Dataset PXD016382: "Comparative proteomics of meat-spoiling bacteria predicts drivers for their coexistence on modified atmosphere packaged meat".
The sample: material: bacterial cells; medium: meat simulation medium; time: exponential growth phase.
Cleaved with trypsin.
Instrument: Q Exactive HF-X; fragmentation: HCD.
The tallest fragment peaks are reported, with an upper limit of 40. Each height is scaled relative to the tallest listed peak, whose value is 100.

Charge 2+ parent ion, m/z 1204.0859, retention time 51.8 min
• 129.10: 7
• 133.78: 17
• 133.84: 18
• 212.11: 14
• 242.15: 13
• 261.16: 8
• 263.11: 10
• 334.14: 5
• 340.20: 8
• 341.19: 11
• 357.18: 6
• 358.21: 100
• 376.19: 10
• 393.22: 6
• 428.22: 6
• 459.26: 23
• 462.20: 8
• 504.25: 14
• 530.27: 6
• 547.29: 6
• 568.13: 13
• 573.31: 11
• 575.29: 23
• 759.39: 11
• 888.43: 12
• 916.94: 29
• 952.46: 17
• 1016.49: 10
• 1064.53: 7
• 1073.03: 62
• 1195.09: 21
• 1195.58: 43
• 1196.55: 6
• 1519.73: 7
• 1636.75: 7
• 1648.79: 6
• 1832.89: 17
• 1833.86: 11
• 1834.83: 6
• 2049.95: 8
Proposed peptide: FDIQAPVSEFNRDEWNTPNK
How sure: confident
Formula: C107H155N29O35 | Calculated monoisotopic mass: 2406.1240 Da | Mass error: +13.8 ppm | Explained intensity: 81% | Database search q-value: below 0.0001 | Residues the ladder does not order: F1-D2, P6-V7, S8-D13, N19-K20
Peak labels: y1-H2O 129.10; internal-PN 212.11; internal-IQ 242.15; y2 261.16; b2 263.11; y3-H2O 340.20; y3-NH3 341.19; internal-DIQ 357.18; y3 358.21; b3 376.19; internal-DIQA 428.22; y4 459.26; b4 504.25; a5 547.29; y5 573.31; b5 575.29; y6 759.39; y7 888.43; y15^2 916.94; y16^2 952.46; y17^2 1016.49; y18-NH3^2 1064.53; y18^2 1073.03; precursor-NH3^2 1195.58; b13 1519.73; y13 1636.75; b14 1648.79; y15 1832.89; b17 2049.95